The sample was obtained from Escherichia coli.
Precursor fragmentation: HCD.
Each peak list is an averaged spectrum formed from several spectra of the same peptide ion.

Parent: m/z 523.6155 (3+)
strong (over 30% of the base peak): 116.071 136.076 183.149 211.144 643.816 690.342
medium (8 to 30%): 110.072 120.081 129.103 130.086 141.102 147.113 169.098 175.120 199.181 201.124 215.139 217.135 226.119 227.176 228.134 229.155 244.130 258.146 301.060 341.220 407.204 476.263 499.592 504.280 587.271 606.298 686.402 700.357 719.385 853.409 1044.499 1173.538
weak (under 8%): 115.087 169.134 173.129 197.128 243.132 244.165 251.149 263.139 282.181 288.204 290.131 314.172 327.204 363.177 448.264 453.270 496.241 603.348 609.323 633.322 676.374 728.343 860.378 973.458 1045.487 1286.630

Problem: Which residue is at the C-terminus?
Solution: R, arginine.

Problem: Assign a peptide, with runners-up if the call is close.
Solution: LNLVYIYGESLER
How sure: 99%

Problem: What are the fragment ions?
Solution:
136.076: immonium Y
690.342: y6+
504.280: y4+
175.120: y1+
853.409: y7+
228.134: b2+
606.298: y10-NH3++
341.220: b3+
244.130: y4-NH3++
633.322: y5+
603.348: b5+
327.204: int(NLV)

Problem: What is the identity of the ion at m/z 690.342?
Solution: At m/z 690.342: y6+, corresponding to the last 6 residues (GESLER), charge 1+.

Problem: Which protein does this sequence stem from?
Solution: Phosphoglycerol transferase I (mdoB, P39401), residues 162 to 174.